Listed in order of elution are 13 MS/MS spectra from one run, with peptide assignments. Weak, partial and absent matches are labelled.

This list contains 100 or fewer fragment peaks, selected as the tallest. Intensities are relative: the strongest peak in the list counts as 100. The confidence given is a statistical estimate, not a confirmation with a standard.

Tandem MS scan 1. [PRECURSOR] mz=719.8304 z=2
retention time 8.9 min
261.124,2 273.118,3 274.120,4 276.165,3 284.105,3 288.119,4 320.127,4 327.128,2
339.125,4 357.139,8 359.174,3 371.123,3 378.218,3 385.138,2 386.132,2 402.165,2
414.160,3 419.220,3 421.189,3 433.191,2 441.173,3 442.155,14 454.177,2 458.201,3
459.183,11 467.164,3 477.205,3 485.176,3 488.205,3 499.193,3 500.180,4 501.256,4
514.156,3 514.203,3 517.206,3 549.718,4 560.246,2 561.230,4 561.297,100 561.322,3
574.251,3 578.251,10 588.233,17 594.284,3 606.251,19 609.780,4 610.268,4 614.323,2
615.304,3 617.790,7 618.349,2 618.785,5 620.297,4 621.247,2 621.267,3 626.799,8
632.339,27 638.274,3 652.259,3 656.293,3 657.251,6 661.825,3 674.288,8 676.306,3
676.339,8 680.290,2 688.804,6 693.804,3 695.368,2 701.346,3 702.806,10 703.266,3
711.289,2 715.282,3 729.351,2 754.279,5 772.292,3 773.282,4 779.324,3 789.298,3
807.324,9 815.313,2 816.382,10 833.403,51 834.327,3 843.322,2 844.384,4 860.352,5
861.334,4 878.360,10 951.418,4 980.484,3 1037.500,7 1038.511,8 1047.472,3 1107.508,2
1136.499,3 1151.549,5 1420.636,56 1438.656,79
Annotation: no ion series assigned
Rank 1: not identified

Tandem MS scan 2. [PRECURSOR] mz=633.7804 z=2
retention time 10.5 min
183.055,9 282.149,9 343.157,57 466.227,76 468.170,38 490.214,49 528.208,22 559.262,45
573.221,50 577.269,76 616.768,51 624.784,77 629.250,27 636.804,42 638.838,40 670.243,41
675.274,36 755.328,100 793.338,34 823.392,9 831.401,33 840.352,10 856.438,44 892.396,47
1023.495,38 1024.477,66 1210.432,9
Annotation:
y6+ 823.392
b4+ 573.221
prec-H2O++ 624.784
Rank 1: EWQETMTWR
ID confidence: uncertain, 40%
Other possibilities: anything else [uncertain, 60%]

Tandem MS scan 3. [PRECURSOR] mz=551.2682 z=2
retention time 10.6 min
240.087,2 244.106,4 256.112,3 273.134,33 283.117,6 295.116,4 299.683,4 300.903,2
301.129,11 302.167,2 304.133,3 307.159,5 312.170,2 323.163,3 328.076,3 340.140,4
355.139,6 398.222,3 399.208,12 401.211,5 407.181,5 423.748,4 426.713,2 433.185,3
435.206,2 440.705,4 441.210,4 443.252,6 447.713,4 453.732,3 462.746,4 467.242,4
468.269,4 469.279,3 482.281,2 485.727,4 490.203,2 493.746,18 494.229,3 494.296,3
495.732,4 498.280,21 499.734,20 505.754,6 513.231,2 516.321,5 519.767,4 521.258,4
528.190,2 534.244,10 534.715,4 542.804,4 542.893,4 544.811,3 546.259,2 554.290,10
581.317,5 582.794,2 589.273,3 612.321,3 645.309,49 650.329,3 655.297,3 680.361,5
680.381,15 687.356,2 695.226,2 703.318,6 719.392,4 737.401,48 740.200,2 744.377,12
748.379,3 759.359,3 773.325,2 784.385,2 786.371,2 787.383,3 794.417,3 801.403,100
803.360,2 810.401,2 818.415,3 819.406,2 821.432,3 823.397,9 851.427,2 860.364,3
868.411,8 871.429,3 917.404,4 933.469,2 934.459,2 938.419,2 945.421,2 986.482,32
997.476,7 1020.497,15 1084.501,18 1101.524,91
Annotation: no ion series assigned
Rank 1: no confident match

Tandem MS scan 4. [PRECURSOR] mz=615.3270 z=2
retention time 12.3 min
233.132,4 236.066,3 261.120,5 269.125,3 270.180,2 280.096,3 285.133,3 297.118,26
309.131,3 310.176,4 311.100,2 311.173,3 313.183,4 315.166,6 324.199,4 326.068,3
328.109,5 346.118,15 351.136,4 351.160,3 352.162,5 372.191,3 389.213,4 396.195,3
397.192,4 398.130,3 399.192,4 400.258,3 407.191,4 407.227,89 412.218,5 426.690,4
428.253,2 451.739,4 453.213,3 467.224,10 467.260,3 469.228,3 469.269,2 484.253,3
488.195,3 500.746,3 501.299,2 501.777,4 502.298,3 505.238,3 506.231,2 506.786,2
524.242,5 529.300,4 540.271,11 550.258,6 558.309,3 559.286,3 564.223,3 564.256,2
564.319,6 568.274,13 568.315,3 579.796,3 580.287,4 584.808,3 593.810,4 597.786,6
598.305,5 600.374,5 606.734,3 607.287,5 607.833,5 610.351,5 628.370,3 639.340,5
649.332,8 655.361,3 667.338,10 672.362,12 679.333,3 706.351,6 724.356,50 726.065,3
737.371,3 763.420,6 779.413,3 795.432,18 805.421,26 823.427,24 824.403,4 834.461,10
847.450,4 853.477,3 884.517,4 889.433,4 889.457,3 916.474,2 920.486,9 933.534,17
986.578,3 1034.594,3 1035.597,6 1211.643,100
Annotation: no ion series assigned
Rank 1: not identified

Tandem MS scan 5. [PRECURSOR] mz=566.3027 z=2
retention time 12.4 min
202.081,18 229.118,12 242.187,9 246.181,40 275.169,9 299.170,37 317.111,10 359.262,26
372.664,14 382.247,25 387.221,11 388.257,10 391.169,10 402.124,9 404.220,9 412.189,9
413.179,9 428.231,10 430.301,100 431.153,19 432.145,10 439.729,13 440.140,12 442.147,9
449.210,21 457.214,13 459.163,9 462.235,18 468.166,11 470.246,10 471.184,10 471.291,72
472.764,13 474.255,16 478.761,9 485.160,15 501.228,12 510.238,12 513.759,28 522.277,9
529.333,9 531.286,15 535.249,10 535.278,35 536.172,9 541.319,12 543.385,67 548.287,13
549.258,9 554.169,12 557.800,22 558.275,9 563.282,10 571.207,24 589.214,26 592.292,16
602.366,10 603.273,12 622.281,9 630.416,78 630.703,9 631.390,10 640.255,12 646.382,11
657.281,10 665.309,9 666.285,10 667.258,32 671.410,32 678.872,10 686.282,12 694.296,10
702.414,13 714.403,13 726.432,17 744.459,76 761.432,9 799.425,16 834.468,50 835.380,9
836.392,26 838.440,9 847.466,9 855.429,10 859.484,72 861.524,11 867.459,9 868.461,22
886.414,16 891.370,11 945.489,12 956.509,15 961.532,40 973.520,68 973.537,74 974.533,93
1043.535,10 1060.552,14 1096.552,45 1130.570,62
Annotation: no ion series assigned
Rank 1: unknown

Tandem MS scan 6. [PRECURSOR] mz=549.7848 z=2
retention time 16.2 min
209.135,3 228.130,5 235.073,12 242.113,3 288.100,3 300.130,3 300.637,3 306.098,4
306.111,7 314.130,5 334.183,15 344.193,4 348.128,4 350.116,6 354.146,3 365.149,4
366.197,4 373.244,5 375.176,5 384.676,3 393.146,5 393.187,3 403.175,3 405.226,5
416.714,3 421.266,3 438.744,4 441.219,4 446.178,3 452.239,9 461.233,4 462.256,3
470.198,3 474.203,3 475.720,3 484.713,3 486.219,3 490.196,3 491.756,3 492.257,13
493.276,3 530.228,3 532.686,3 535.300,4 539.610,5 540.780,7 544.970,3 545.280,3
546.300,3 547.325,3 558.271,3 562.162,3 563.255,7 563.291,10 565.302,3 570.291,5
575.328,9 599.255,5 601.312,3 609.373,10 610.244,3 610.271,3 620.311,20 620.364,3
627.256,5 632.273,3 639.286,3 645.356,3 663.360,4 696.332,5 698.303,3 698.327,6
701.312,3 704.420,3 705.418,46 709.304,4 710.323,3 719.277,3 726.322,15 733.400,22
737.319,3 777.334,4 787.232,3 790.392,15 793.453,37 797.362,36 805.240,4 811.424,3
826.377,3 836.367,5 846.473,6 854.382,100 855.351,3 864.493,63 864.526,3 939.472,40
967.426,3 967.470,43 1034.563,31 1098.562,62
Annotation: no ion series assigned
Rank 1: unknown

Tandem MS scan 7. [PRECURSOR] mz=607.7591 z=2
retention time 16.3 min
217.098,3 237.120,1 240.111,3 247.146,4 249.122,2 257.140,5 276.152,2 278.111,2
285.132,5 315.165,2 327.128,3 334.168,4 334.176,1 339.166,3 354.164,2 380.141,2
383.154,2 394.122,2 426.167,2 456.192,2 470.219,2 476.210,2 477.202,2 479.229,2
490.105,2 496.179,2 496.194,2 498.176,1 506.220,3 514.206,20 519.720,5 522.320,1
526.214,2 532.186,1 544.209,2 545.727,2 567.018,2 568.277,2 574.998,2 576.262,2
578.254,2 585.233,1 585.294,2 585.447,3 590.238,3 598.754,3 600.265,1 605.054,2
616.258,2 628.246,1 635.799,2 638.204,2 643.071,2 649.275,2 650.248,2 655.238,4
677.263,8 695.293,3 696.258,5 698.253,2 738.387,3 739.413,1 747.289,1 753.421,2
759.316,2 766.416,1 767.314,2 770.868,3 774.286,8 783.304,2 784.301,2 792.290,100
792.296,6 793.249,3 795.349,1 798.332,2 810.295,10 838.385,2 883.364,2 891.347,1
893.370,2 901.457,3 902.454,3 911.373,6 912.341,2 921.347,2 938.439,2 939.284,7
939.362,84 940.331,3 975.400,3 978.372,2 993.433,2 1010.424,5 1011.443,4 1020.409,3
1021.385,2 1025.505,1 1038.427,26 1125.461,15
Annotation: no ion series assigned
Rank 1: no peptide assigned

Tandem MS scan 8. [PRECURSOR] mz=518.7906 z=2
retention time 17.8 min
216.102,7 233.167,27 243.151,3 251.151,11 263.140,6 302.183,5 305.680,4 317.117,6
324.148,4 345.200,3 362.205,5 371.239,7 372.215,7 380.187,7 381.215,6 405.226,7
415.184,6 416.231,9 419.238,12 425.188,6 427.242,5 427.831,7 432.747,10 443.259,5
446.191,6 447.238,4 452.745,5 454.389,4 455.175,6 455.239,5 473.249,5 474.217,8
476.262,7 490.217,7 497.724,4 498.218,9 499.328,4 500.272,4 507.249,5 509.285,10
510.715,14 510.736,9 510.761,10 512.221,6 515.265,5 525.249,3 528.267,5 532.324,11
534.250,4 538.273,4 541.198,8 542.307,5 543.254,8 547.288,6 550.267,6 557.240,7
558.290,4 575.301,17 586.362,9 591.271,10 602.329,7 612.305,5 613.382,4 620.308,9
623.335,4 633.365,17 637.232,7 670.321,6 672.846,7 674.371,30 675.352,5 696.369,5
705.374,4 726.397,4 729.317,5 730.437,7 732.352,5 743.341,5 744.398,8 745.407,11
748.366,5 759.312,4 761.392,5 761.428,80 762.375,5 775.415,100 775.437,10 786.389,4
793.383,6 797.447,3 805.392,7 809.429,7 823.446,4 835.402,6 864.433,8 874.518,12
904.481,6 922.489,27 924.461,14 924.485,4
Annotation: no ion series assigned
Rank 1: not identified

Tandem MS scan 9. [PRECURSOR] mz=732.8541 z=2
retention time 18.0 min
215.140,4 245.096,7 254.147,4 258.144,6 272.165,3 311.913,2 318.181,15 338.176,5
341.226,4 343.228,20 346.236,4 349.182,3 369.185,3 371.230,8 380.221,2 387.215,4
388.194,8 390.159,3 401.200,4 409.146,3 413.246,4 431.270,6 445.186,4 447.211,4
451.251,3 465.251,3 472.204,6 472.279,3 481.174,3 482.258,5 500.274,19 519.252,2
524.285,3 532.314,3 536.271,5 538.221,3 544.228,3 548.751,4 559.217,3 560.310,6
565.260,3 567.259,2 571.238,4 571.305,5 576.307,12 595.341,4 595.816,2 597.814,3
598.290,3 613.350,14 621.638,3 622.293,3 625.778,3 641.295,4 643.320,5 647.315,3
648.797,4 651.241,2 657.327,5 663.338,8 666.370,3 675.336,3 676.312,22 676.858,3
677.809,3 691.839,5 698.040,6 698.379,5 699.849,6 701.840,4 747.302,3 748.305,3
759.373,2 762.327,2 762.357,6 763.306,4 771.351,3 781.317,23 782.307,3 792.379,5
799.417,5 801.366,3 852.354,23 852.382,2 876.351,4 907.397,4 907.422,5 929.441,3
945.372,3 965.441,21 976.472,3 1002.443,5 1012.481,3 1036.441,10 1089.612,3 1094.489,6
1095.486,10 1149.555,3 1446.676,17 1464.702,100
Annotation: no ion series assigned
Rank 1: unassigned

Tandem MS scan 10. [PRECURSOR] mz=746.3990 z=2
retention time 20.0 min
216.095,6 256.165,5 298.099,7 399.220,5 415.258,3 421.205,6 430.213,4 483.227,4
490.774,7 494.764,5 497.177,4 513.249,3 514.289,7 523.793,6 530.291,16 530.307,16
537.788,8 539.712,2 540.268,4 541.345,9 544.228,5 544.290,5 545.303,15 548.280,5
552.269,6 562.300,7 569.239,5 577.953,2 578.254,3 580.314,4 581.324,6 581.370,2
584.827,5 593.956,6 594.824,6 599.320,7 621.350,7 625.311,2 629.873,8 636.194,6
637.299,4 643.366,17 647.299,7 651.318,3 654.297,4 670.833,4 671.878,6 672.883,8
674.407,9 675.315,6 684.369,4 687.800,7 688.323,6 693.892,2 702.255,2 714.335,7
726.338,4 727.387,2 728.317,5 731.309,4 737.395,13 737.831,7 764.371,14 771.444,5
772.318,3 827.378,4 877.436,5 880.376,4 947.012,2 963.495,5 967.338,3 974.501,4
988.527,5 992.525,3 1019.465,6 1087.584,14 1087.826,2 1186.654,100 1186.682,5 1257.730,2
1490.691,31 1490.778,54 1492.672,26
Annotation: no ion series assigned
Rank 1: none found

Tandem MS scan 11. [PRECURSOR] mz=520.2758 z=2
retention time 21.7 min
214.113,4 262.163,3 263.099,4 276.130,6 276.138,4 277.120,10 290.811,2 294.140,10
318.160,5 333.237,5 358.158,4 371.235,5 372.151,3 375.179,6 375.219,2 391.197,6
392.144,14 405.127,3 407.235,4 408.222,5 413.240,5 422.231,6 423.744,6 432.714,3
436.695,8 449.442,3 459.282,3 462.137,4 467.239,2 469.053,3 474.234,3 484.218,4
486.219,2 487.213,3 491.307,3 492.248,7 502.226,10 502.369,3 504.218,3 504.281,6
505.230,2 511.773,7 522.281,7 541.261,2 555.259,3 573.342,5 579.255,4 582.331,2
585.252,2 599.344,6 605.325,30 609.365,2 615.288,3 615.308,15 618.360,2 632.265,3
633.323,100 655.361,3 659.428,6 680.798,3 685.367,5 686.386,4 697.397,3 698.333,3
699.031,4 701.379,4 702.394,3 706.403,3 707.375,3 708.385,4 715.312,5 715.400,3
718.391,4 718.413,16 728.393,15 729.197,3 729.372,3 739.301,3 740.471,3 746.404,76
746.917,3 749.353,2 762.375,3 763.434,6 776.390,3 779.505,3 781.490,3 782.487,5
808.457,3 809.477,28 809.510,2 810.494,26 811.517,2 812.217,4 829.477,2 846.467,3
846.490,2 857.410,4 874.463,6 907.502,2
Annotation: no ion series assigned
Rank 1: no reliable match

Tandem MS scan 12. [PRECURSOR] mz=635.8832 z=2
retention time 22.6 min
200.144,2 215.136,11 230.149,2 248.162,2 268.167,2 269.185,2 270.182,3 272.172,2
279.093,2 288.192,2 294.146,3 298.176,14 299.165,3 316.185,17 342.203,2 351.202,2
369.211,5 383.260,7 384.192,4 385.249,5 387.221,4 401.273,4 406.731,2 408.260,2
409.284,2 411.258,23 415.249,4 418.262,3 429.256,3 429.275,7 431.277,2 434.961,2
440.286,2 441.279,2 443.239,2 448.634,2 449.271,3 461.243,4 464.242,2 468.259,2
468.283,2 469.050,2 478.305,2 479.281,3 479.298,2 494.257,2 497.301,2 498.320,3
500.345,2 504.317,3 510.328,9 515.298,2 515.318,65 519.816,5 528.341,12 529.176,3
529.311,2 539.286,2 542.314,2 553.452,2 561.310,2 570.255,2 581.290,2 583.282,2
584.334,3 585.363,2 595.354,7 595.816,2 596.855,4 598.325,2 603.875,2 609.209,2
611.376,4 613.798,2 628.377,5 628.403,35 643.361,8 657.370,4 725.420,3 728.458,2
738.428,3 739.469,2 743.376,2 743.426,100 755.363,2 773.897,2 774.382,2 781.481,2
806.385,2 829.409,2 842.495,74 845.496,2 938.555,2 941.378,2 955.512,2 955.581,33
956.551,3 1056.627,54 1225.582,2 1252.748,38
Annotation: no ion series assigned
Rank 1: no reliable match

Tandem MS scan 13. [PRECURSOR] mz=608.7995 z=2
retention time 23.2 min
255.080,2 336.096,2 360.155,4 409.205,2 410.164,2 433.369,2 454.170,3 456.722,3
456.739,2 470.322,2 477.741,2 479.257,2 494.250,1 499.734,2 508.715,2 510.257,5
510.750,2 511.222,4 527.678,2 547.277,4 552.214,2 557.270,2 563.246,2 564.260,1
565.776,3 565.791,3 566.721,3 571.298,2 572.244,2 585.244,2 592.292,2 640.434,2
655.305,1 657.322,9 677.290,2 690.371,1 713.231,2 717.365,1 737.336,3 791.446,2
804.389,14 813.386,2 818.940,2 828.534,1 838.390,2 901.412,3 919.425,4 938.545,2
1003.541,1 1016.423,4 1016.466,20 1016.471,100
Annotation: no ion series assigned
Rank 1: no confident match

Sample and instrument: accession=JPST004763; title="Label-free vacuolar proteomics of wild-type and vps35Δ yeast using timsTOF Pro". Sampled organism(s): Saccharomyces cerevisiae. The sample: strain: BY4741; material: isolated vacuoles; genotype: wild type; time: stationary phase. Digestion was done with trypsin. Source instrument: timsTOF Pro.